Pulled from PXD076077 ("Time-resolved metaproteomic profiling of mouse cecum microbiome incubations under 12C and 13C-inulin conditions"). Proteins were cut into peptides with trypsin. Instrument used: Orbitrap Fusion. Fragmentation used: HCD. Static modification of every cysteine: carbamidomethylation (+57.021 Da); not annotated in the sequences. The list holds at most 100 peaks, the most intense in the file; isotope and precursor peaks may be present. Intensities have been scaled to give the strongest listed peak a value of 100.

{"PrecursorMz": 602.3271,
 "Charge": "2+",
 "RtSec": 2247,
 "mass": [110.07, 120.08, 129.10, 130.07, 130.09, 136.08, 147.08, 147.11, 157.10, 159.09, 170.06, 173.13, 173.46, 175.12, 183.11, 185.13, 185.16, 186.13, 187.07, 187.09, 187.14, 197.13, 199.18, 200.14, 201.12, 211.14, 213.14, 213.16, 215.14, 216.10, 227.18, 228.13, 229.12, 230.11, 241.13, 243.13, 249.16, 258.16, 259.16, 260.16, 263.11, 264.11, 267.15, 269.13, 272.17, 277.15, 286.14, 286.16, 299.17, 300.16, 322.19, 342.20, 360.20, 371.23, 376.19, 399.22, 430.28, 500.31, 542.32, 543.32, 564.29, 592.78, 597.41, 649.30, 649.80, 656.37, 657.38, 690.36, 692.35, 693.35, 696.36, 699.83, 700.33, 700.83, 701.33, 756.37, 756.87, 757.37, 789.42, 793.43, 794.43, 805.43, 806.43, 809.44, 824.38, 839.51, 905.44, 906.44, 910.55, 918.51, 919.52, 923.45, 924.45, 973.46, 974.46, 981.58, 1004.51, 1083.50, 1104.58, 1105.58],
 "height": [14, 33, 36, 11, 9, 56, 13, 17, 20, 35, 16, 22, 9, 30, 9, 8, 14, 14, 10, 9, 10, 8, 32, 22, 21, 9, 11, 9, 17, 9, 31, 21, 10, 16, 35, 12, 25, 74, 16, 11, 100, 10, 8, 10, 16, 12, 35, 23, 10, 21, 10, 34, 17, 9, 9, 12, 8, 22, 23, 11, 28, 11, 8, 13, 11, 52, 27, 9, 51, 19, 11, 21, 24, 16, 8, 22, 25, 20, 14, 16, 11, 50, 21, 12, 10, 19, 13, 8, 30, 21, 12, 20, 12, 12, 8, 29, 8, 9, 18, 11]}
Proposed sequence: VGELLQNQFR
How sure: near certain, 99%
PTMs: none
Formula: C53H86N16O16
Theoretical neutral mass: 1202.6408 Da
Share of listed intensity explained: 22%
Backbone bonds with an ion: 8 of 9
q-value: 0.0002
Measured neutral mass: 1202.640 Da
Identified fragments:
- 120.08: imm(F)
- 129.10: a2
- 157.10: b2
- 175.12: y1
- 286.14: b3
- 322.19: y2
- 371.23: a4
- 399.22: b4
- 564.29: y4
- 692.35: y5
- 693.35: y5 M+1
- 805.43: y6
- 806.43: y6 M+1
- 918.51: y7
- 919.52: y7 M+1
- 1104.58: y9
- 1105.58: y9 M+1